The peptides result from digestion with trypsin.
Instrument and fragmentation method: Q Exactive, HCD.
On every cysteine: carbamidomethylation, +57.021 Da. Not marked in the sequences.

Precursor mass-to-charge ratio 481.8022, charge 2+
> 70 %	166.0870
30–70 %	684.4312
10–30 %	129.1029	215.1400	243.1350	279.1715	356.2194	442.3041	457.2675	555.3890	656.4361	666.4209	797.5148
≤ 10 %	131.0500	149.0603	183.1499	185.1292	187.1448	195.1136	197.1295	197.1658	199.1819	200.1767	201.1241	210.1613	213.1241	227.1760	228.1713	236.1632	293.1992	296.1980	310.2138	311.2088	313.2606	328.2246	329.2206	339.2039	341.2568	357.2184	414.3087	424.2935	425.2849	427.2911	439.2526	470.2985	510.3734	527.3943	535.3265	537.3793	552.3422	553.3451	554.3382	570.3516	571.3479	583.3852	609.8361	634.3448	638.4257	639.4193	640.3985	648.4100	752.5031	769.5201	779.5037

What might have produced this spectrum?
KVTILELF, probability 99%

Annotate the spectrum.
- 166.0870: y(1)
- 187.1448: int(TI-CO)
- 197.1295: int(TI-H2O)
- 199.1819: int(IL-CO)
- 200.1767: a(2)
- 201.1241: int(VT)
- 210.1613: b(2)-H2O
- 215.1400: int(TI)
- 227.1760: int(IL)
- 228.1713: b(2)
- 243.1350: int(LE)
- 279.1715: y(2)
- 310.2138: int(TIL-H2O)
- 311.2088: b(3)-H2O
- 328.2246: int(TIL)
- 329.2206: b(3)
- 356.2194: int(ILE)
- 414.3087: a(4)
- 424.2935: b(4)-H2O
- 427.2911: int(VTIL)
- 442.3041: b(4)
- 457.2675: int(TILE)
- 527.3943: a(5)
- 537.3793: b(5)-H2O
- 555.3890: b(5)
- 656.4361: a(6)
- 666.4209: b(6)-H2O
- 684.4312: b(6)
- 769.5201: a(7)
- 779.5037: b(7)-H2O
- 797.5148: b(7)

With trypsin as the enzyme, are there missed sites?
Number missed: 1, directly after K1.

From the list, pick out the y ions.
y1 and y2.

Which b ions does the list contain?
b2, b3, b4, b5, b6 and b7.

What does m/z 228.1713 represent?
m/z 228.1713 represents b(2), namely the first 2 residues (KV), charge 1+.